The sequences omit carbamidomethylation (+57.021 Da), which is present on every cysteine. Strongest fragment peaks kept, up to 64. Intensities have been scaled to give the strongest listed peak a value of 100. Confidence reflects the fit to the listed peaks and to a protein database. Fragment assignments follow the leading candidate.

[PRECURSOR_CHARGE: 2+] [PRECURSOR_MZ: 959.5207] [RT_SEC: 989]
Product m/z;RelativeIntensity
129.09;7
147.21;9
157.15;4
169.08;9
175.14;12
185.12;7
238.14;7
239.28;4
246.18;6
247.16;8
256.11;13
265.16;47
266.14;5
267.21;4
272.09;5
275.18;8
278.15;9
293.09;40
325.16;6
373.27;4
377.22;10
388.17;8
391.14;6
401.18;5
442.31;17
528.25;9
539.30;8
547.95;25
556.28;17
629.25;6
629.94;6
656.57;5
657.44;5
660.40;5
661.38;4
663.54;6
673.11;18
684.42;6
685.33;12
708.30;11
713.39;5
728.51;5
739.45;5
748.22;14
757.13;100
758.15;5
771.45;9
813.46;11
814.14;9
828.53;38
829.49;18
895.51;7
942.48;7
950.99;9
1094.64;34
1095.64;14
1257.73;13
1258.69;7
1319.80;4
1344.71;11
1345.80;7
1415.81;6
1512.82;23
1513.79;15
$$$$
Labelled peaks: [(147.21, "y1+"), (278.15, "y2+"), (377.22, "y3+"), (660.40, "y6+"), (1319.80, "y12+"), (185.12, "b2+"), (272.09, "b3+"), (728.51, "b7+"), (629.94, "b12++"), (771.45, "b15++"), (129.09, "y1-H2O+"), (325.16, "b4-H2O+"), (157.15, "a2+")]
Top hit: LASAQKETGEKDALVVMK
Match probability: 99%
Mods: none | Theoretical neutral mass: 1917.0241 Da | Precursor error: +1.4 ppm | Explained intensity: 11% | Bonds covered: 8 of 17 | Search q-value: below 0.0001 | From protein: Acetyl-coenzyme A carboxylase carboxyl transferase subunit beta (accD, P0A9Q6) | Residues: 95-112

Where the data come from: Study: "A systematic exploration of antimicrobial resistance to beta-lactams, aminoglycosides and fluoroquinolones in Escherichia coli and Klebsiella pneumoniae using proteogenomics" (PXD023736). This sample is of Escherichia coli origin. Recorded for this sample: material: cell pellet; medium: Mueller-Hinton II broth; time: overnight culture. The digest was prepared with trypsin. Tandem mass spectra were obtained on Orbitrap Fusion Lumos by means of HCD fragmentation. MS2 resolution: low (0.5 m/z tolerance).